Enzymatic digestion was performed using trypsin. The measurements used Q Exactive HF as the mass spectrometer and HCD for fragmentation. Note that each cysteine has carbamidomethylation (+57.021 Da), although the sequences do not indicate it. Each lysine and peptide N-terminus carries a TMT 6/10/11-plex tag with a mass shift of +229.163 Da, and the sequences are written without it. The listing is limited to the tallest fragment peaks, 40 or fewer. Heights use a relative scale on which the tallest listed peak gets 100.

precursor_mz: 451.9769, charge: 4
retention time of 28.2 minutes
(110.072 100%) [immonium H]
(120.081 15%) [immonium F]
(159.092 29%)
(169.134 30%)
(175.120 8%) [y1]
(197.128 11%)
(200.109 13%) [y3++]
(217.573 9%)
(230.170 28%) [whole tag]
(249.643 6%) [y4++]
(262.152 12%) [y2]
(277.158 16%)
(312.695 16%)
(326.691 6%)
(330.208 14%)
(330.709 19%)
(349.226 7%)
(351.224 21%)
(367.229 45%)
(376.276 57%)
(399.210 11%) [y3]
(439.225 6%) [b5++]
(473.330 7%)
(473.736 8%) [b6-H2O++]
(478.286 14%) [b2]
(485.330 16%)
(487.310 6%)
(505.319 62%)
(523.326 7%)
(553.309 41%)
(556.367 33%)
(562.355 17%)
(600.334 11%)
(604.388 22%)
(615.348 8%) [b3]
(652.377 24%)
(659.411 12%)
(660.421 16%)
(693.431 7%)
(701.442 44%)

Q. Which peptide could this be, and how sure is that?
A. TFHFDSVEDVHSR (near certain, 99%)

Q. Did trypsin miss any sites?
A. Missed sites: 0.

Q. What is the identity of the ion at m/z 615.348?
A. m/z 615.348 = b3; the first 3 residues (TFH), charge 1+.